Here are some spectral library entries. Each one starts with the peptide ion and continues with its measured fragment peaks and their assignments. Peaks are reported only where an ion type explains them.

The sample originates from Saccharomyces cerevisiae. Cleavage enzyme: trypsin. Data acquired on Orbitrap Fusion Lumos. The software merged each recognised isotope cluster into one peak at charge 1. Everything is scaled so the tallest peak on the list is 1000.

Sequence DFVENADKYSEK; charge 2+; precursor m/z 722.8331
201.123 | 90 internal-VE-CO; 229.118 | 133 internal-VE; 235.108 | 1000 a2; 258.146 | 73 y2-H2O; 263.103 | 875 b2;
362.172 | 179 b3; 363.188 | 113 y3; 526.252 | 163 y4; 533.247 | 88 y9-H2O^2+; 542.253 | 121 y9^2+;
591.787 | 169 y10^2+; 654.347 | 294 y5; 713.836 | 94 p-H2O^2+; 769.373 | 136 y6; 840.411 | 196 y7;
937.422 | 86 y8-NH3; 954.454 | 569 y8; 1065.485 | 235 y9-H2O; 1066.473 | 150 y9-NH3; 1083.498 | 728 y9;
1165.546 | 56 y10-NH3; 1182.566 | 269 y10
Match probability: 99%

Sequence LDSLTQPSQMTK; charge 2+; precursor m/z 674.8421
201.124 | 207 a2; 229.119 | 390 b2; 230.114 | 53 internal-TQ; 298.141 | 205 b3-H2O; 313.152 | 113 internal-QPS;
316.151 | 229 b3; 379.202 | 68 y3; 411.222 | 55 b4-H2O; 444.192 | 66 internal-PSQM; 507.262 | 59 y4;
594.294 | 74 y5; 691.346 | 1000 y6; 801.394 | 82 y7-H2O; 802.379 | 231 y7-NH3; 819.405 | 56 y7;
920.453 | 433 y8; 1033.537 | 68 y9
Match probability: 99%

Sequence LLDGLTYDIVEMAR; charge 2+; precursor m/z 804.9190
199.181 | 309 a2; 201.123 | 41 internal-LD-CO; 227.175 | 103 b2; 229.118 | 57 internal-LD; 286.140 | 172 internal-LDG;
342.203 | 67 b3; 371.229 | 53 a4; 377.197 | 49 y3; 399.224 | 132 b4; 506.238 | 60 y4;
605.309 | 106 y5; 718.392 | 224 y6; 795.914 | 32 p-H2O^2+; 833.421 | 275 y7; 996.483 | 467 y8;
1079.524 | 33 y9-H2O; 1097.531 | 1000 y9; 1210.618 | 104 y10; 1267.636 | 290 y11; 1364.653 | 60 y12-H2O;
1382.665 | 602 y12
Match probability: 99%

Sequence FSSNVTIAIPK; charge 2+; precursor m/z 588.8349
202.083 | 120 internal-SN; 207.113 | 444 a2; 217.098 | 142 b2-H2O; 226.155 | 115 y2-H2O; 235.108 | 230 b2;
244.166 | 1000 y2; 286.177 | 175 internal-TIA; 301.152 | 40 internal-SNV; 304.130 | 90 b3-H2O; 357.251 | 123 y3;
385.247 | 55 internal-VTIA; 388.184 | 49 internal-SSNV; 399.262 | 50 internal-TIAI; 418.173 | 47 b4-H2O; 428.288 | 122 y4;
436.184 | 52 b4; 507.258 | 41 a5; 535.253 | 63 b5; 541.372 | 139 y5; 642.420 | 531 y6;
741.489 | 186 y7; 855.531 | 165 y8; 942.563 | 432 y9; 1029.595 | 303 y10
Match probability: 99%